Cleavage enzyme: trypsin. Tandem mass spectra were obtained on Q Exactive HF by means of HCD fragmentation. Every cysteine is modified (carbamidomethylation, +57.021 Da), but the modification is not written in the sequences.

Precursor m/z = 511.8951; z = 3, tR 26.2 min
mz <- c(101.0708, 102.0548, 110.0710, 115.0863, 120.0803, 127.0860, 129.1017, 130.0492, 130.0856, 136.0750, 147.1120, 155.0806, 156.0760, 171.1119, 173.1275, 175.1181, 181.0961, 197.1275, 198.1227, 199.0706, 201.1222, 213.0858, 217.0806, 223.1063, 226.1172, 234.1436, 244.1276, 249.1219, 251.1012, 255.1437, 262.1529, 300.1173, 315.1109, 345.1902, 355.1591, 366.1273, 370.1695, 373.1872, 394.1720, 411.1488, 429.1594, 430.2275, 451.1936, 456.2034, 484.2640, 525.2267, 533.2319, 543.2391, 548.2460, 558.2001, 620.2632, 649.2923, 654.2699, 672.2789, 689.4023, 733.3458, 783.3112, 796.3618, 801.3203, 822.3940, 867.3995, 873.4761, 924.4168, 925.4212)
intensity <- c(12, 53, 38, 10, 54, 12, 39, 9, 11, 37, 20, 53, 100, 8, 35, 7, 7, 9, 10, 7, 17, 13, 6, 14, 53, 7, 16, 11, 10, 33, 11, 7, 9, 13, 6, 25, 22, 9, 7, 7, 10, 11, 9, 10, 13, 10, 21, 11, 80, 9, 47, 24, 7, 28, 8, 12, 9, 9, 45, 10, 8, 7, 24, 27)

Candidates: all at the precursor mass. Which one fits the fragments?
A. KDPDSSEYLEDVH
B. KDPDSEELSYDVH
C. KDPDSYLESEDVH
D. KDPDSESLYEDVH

B, KDPDSEELSYDVH. b and y ions matched: 6 for A, 11 for B, 6 for C and 7 for D.

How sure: very strong
Peaks accounted for: immonium E (102.0548) | immonium H (110.0710) | immonium Y (136.0750) | y1 (156.0760) | b2-H2O (226.1172) | b2 (244.1276) | y2 (255.1437) | int. PDS (300.1173) | int. SYD (366.1273) | y3 (370.1695) | int. PDSE (429.1594) | b4 (456.2034) | b5-H2O (525.2267) | y4 (533.2319) | b5 (543.2391) | int. PDSEE (558.2001) | y5 (620.2632) | b6-H2O (654.2699) | b6 (672.2789) | y6 (733.3458) | b7-H2O (783.3112) | b7 (801.3203)